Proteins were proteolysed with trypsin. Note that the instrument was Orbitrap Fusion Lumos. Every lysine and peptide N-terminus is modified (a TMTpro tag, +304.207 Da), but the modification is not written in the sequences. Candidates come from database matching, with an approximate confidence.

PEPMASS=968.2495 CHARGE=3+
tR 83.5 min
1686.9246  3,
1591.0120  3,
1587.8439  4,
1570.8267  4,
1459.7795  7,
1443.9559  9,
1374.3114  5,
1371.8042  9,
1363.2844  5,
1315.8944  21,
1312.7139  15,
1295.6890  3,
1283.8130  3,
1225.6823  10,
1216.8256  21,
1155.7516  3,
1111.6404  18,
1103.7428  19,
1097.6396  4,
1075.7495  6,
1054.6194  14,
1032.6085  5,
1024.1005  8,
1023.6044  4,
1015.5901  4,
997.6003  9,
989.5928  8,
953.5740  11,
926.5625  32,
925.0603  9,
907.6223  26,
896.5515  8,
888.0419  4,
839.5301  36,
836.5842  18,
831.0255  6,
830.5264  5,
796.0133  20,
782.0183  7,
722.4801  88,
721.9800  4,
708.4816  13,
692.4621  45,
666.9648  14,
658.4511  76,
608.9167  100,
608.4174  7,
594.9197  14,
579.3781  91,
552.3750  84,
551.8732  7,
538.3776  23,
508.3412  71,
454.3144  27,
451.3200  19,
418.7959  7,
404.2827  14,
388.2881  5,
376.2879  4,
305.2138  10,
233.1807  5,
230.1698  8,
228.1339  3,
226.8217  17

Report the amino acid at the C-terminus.
Lysine [K].

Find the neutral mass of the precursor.
Subtract 1.00728 from the m/z and multiply the result by 3: 2901.727 Da.

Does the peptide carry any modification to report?
No modifications to list.

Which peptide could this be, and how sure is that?
VKAPVIVQFSNGGASFIAGK [99%]

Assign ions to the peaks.
y1 = 451.3200 | y2 = 508.3412 | y3 = 579.3781 | y4 = 692.4621 | y5 = 839.5301 | y6 = 926.5625 | y7 = 997.6003 | y8 = 1054.6194 | y9 = 1111.6404 | y10 = 1225.6823 | y11 = 1312.7139 | y12 = 1459.7795 | y13 = 1587.8439 | y14 = 1686.9246 | b1 = 404.2827 | b2 = 836.5842 | b2(2+) = 418.7959 | b3 = 907.6223 | b3(2+) = 454.3144 | b5 = 1103.7428 | b5(2+) = 552.3750 | b6 = 1216.8256 | b6(2+) = 608.9167 | b7 = 1315.8944 | b7(2+) = 658.4511 | b8 = 1443.9559 | b8(2+) = 722.4801 | b9 = 1591.0120 | b9(2+) = 796.0133 | b11(2+) = 896.5515 | b12(2+) = 925.0603 | b13(2+) = 953.5740 | b15(2+) = 1032.6085 | y11-NH3 = 1295.6890 | y13-NH3 = 1570.8267 | b10-H2O(2+) = 830.5264 | b11-NH3(2+) = 888.0419 | b15-H2O(2+) = 1023.6044 | b15-NH3(2+) = 1024.1005 | a1 = 376.2879 | a5 = 1075.7495 | VQ internal = 228.1339 | whole tag = 305.2138 | b10-H2O(2+)+i = 831.0255

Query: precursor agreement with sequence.
The m/z should be 968.2493 in theory, so the error is +0.2 ppm.